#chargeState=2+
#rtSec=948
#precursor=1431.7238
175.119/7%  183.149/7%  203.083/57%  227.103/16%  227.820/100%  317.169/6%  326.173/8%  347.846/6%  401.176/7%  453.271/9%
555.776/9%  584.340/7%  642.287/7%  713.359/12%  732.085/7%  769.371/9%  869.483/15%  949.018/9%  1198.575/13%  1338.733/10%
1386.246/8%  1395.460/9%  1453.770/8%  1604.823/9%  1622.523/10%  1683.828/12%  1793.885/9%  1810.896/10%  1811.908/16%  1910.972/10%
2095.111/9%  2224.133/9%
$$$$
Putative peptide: SGGDPLLELAVQLEEIALADDYFVER (possible, 60%); else something else (possible, 40%)
Neutral mass: 2861.433 Da
Interpreted peaks: 175.12 [y1]; 713.36 [y5]; 769.37 [b8]; 1198.58 [y10]; 1793.89 [y15-17]; 1810.90 [y15]; 1811.91 [y15+i]

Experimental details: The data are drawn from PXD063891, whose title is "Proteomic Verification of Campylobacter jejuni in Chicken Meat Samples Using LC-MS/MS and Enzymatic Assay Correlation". Colonies lysed in urea or SDS loading buffer with heat, short SDS-PAGE stacking into one band, in-gel trypsin digestion, desalting; nanoLC C18 20-min gradient, Orbitrap Exploris 240 positive mode DDA. The sample: material: bacterial colonies isolated from retail chicken meat; medium: selective agar, microaerobic, 37 °C; extract: whole-cell lysate, in-gel trypsin digest. For digestion, trypsin was used. Instrument used: Orbitrap Exploris 240.